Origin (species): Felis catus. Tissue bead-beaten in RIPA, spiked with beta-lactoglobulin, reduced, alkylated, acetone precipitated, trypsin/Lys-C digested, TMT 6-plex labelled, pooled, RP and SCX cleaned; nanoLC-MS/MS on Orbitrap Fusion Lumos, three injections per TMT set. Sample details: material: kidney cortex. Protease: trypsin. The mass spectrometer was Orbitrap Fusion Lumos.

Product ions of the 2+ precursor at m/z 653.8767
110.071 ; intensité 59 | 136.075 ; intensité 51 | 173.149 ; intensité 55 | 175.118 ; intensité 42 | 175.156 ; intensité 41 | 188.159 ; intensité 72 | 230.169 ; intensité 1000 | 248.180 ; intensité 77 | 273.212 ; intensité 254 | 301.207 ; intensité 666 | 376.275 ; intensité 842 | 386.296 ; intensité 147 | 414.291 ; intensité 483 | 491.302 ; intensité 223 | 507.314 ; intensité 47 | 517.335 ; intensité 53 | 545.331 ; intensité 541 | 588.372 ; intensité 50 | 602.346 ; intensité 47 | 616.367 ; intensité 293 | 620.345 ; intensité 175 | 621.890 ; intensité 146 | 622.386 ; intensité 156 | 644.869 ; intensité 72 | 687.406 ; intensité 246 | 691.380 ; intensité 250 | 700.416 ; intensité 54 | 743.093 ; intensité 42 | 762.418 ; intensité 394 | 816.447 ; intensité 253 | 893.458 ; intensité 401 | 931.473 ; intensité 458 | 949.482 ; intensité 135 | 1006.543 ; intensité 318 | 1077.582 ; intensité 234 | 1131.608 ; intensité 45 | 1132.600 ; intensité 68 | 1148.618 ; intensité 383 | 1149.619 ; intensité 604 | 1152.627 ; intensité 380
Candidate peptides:
* [+229.1629]-ALMAAEDK[+229.1629] (0.99)
Formula: C51[13C]8H101N11[15N]2O17S | Bonds covered: 7 of 7 | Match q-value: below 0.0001 | From protein: Tropomyosin 1 (TPM1, A0ABI7YX75) | Location: 248-255 | Taxon: Felis catus | Residues the ladder does not order: none
Peak assignments: cleaved tag 230.169 | a1 273.212 | b1 301.207 | y1 376.275 | a2 386.296 | b2 414.291 | y2 491.302 | a3 517.335 | b3 545.331 | a4 588.372 | b4 616.367 | y3 620.345 | p-H2O^2 644.869 | b5 687.406 | y4 691.380 | y5 762.418 | b6 816.447 | y6 893.458 | b7 931.473 | y7 1006.543